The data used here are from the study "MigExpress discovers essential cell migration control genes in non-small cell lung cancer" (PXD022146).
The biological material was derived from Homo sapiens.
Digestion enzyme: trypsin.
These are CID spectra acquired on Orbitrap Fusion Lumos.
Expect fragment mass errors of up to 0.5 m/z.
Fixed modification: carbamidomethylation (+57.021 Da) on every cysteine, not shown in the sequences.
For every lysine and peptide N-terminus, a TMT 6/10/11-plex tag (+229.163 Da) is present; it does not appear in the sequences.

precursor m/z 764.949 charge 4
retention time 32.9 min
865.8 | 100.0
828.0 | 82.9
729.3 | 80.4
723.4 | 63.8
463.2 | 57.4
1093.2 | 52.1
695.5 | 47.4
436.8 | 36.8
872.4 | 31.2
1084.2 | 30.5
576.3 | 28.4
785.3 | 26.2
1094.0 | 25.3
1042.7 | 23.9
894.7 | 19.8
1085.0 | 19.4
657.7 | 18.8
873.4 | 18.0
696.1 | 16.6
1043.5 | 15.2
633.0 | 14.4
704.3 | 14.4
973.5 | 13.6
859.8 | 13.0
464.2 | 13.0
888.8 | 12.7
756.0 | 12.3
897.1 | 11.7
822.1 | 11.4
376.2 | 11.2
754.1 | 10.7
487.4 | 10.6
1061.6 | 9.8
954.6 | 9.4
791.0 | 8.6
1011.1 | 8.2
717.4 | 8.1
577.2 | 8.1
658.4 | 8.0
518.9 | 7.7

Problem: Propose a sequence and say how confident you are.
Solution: QLEVVHTLDGKEYITPAQISK - 0.99

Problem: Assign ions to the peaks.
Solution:
865.8,b19^3+
828.0,b18^3+
729.3,b15^3+
463.2,y2
1093.2,b15^2+
695.5,b14^3+
436.8,y6^2+
872.4,y6
1084.2,b15-18^2+
576.3,y3
785.3,b17^3+
1042.7,b14^2+
657.7,b13^3+
873.4,y6 M+1
633.0,b9^2+
704.3,y4
973.5,y7
464.2,y2 M+1
897.1,y12^2+
376.2,y1
487.4,y7^2+
1061.6,y15^2+
954.6,y13^2+
1011.1,y14^2+
577.2,y3 M+1
518.9,b7^2+